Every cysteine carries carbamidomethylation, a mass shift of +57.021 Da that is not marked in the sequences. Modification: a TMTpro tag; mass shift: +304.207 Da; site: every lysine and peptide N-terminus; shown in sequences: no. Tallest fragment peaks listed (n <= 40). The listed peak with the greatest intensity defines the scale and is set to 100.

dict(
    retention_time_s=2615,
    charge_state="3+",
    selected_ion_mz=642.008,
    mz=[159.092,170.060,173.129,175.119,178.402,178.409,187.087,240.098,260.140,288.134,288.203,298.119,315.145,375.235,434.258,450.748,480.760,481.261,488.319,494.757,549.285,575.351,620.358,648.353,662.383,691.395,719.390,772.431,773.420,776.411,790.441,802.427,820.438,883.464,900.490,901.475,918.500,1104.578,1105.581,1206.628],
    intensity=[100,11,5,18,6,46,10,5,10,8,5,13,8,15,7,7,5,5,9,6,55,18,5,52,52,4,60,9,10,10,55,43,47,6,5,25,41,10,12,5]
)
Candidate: EDVATWQQSSLSLR - confident, 99%
Modified residues: only the fixed ones; Chemical formula: C77[13C]7H135N21[15N]2O28; Share of listed intensity explained: 84%; Bonds covered: 13 of 13; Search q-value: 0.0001; Protein match: Nucleolar protein 14 (NOP14, P78316); Position in protein: 654-667
Fragment annotation: Imm-W (159.092), y_1+ (175.119), int TW-CO (260.140), int TW (288.134), y_2+ (288.203), int WQ (315.145), y_3+ (375.235), b_1+ (434.258), y_8-H2O++ (450.748), y_4+ (488.319), b_2+ (549.285), y_5+ (575.351), a_3+ (620.358), b_3+ (648.353), y_6+ (662.383), a_4+ (691.395), b_4+ (719.390), y_7-H2O+ (772.431), y_7-NH3+ (773.420), y_7+ (790.441), b_5-H2O+ (802.427), b_5+ (820.438), y_8-H2O+ (900.490), y_8-NH3+ (901.475), y_8+ (918.500), y_9+ (1104.578), y_9+ M+1 (1105.581)

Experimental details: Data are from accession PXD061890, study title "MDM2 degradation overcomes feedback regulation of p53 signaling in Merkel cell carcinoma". Sample origin: Homo sapiens. The protease here was trypsin. For these measurements the instrument was Orbitrap Fusion Lumos and fragmentation was done by HCD.